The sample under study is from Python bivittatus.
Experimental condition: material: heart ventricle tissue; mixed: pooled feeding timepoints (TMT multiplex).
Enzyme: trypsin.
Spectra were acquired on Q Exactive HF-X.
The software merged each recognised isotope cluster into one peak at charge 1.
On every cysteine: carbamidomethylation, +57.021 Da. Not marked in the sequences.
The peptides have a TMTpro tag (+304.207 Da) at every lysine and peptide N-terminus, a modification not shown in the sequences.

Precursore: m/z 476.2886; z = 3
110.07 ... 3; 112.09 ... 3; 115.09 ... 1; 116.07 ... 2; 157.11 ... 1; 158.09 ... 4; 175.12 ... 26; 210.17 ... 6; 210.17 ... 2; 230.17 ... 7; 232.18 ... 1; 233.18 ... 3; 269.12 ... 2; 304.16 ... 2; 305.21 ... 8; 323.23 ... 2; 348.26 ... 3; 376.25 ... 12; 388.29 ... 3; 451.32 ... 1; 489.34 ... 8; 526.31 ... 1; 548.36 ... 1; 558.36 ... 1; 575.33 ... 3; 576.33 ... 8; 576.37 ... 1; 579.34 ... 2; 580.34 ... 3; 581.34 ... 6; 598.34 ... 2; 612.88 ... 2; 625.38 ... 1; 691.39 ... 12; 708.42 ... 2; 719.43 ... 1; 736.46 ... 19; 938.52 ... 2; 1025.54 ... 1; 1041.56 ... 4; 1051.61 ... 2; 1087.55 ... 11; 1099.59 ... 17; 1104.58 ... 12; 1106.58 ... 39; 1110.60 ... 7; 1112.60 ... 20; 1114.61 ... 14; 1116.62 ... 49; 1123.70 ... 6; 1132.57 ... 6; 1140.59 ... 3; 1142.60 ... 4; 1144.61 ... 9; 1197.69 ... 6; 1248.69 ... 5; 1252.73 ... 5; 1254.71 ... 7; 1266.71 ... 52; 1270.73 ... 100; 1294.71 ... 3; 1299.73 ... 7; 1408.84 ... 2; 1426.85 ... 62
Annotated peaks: 175.12 is y1, 304.16 is y2, 736.46 is y3, 938.52 is y5, 1051.61 is y6, 526.31 is y6 2+, 376.25 is b1, 489.34 is b2, 576.37 is b3, 691.39 is b4, 1123.70 is b5, 1252.73 is b6, 157.11 is y1-H2O, 158.09 is y1-NH3, 719.43 is y3-NH3, 558.36 is b3-H2O, 348.26 is a1, 1426.85 is precursor, 112.09 is immonium R-NH3, 305.21 is whole tag
Likeliest peptide: ALSDKER, probability 0.99
Elemental formula: C49[13C]14H109N13[15N]4O19; Calculated mass: 1425.8437 Da; Error: +0.2 ppm; Bond coverage: 6 of 6; Neutral mass: 1425.844 Da